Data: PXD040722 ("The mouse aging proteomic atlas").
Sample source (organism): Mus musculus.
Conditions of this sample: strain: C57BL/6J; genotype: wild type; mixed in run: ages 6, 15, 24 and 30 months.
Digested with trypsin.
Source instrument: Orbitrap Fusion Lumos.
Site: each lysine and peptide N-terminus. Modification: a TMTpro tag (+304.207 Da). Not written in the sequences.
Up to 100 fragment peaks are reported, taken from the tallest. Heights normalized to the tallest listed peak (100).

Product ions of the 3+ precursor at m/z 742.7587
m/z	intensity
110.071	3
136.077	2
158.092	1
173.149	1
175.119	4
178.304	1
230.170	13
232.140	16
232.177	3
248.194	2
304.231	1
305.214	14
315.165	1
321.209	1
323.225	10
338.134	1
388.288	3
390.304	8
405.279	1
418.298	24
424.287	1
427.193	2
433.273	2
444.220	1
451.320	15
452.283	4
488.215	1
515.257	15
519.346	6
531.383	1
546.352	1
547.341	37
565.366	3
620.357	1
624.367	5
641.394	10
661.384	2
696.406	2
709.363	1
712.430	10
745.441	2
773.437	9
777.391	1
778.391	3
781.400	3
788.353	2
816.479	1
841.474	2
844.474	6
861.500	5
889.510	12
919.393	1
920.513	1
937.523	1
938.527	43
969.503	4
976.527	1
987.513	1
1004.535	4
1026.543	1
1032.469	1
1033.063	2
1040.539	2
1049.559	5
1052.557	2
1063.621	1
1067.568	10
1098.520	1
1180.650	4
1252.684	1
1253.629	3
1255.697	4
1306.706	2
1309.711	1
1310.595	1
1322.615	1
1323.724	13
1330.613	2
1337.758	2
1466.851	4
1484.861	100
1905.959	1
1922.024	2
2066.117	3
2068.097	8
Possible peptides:
1) QLDEKDSLVSQLSR - strong, 90%
Molecular formula: C83[13C]14H166N22[15N]4O32
Error: +1.4 ppm
Share of listed intensity explained: 9%
Backbone bonds with an ion: 6 of 13
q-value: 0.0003
Taxon: Mus musculus
Measured neutral mass: 2225.254 Da
Order not shown by the fragments: E4-K5, S7-S13
Peak labels: 305.214: intact tag; 889.510: y8; 175.119: y1; 1004.535: y9; 1337.758: b6; 433.273: b1; 661.384: b3; 546.352: b2; 987.513: y9-17; 158.092: y1-17; 405.279: a1